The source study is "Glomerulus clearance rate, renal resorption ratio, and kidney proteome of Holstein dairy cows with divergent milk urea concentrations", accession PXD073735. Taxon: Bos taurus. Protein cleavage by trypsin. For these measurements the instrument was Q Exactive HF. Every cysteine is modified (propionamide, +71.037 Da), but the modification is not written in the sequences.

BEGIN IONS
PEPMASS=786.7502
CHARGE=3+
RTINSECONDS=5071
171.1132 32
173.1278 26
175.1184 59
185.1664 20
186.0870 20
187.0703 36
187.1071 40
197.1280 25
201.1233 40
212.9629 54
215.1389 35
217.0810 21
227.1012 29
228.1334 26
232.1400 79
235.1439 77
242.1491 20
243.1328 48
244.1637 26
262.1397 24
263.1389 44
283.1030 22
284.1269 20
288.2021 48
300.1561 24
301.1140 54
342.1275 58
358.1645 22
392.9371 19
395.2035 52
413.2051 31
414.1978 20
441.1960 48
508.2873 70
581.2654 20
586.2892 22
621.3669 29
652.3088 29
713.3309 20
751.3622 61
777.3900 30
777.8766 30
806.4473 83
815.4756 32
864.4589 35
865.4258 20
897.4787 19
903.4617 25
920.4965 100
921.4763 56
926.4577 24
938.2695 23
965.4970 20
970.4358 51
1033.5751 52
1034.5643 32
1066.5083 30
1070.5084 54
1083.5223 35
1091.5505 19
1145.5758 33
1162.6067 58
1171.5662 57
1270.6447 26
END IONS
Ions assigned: 175.1184 (y1 +R), 232.1400 (y2 +G), 395.2035 (y3 +Y), 508.2873 (y4 +L), 621.3669 (y5 +I), 806.4473 (y7 +GQ), 920.4965 (y8 +N), 1033.5751 (y9 +I), 1162.6067 (y10 +E), 301.1140 (b3 +DGQ), 414.1978 (b4 +L), 970.4358 (b9), 1083.5223 (b10 +L), 903.4617 (y8-NH3), 1145.5758 (y10-NH3), 283.1030 (b3-H2O), 1066.5083 (b10-NH3), 300.1561 (internal-IAD)
Peptide call: DGQLQIADELLEINGQILYGR, almost certain, 99%
PTMs: none
Chemical formula: C103H168N28O35
Calculated mass: 2357.2227 Da
Precursor mass error: +2.6 ppm
Bond coverage: 13 of 20
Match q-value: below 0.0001
Protein: Multiple PDZ domain protein (MPDZ, A0A3Q1LKW6)
Protein positions: 1358-1378
Organism: Bos taurus
Measured neutral mass: 2357.229 Da
Order not shown by the fragments: D1-Q3, Q5-E9, G15-Q16